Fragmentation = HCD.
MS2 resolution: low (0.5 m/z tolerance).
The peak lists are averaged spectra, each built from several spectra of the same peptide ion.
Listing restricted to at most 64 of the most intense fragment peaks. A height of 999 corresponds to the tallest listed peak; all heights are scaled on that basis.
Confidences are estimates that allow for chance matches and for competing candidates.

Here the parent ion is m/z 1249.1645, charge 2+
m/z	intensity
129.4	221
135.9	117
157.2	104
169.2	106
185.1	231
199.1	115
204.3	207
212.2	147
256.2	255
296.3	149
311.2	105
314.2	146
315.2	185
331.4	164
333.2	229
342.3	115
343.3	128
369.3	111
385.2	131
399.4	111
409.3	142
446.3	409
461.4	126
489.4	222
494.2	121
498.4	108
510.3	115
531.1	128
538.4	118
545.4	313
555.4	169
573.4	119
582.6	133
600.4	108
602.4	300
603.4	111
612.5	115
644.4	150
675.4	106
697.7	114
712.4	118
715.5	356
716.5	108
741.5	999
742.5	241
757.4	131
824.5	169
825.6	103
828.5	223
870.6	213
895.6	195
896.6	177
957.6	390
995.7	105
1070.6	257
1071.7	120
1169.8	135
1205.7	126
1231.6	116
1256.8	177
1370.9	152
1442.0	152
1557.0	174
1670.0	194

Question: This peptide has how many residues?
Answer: The peptide has 24 residues.

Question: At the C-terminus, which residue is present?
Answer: Lysine (K).

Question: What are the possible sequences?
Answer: AIALEC(cam)GILDANSVISEPVVIEGK
Confidence: confident, 98%

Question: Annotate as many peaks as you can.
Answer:
m/z 204.3: y2
m/z 333.2: y3
m/z 446.3: y4
m/z 545.4: y5
m/z 644.4: y6
m/z 741.5: y7
m/z 870.6: y8
m/z 957.6: y9
m/z 1070.6: y10
m/z 1169.8: y11
m/z 1256.8: y12
m/z 1370.9: y13
m/z 1442.0: y14
m/z 1557.0: y15
m/z 1670.0: y16
m/z 185.1: b2
m/z 256.2: b3
m/z 369.3: b4
m/z 498.4: b5
m/z 715.5: b7
m/z 828.5: b8
m/z 315.2: y3-H2O
m/z 157.2: a2
m/z 716.5: b7 13C
m/z 742.5: y7 13C
m/z 1071.7: y10 13C

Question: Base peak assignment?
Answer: The signal at m/z 741.5 is annotated y7: the last 7 residues (PVVIEGK), charge 1+.

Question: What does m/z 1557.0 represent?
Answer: The peak at m/z 1557.0 is assigned to y15, which represents the last 15 residues (DANSVISEPVVIEGK), charge 1+.